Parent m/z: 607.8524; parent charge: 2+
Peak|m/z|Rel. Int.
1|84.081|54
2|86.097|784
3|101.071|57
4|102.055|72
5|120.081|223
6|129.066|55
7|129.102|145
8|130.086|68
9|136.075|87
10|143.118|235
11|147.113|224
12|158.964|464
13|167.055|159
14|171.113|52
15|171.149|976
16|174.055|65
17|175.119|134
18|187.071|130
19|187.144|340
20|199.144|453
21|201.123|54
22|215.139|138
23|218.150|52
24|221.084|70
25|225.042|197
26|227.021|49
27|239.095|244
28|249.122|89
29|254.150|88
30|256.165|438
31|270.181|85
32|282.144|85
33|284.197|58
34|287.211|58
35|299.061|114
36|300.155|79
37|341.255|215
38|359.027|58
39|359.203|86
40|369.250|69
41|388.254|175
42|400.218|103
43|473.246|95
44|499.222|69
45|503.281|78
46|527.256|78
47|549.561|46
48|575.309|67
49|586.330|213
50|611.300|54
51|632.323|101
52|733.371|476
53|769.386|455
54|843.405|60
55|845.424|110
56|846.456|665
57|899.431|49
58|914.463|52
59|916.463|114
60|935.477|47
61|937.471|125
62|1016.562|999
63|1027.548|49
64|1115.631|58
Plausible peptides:
1. VVGILTEDGLAK [high]
Molecular formula: C54H95N13O18; Calculated mass: 1213.6918 Da; Mass error: -1.3 ppm; Backbone bonds with an ion: 10 of 11; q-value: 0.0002; Source protein: Putative transcriptional regulator, XRE family (NVIE_0541, A0A060HGL8); Organism: Nitrososphaera viennensis
Marked peaks:
84.08 → immonium K-17
86.10 → immonium L/I
102.06 → immonium E
129.10 → y1-18
130.09 → y1-17
143.12 → internal GI-28
147.11 → y1
171.11 → internal GI
171.15 → a2
187.14 → internal LT-28
199.14 → b2
201.12 → y2-17
215.14 → internal LT
218.15 → y2
256.17 → b3
270.18 → internal VGI
284.20 → internal GIL
341.26 → a4
369.25 → b4
388.25 → y4
503.28 → y5
632.32 → y6
733.37 → y7
846.46 → y8
1016.56 → y10
1115.63 → y11

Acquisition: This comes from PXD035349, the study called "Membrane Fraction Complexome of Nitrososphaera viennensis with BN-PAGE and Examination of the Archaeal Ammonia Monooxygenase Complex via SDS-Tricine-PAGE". Source organism: Nitrososphaera viennensis EN76. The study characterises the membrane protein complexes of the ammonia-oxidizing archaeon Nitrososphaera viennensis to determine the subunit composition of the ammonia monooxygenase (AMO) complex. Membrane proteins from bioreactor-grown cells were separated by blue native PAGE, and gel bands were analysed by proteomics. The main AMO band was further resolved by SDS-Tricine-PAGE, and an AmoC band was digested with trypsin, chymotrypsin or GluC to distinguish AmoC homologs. Membrane fractions were isolated by ultracentrifugation, solubilised with DDM and separated by 3-12% BN-PAGE or 15% SDS-Tricine-PAGE. Gel bands were reduced, alkylated and digested with trypsin, chymotrypsin or GluC, then desalted on C18 StageTips. Analysis by nanoLC-MS/MS on a Q Exactive HF-X with HCD. The proteins were cleaved with trypsin. The software merged each recognised isotope cluster into one peak at charge 1.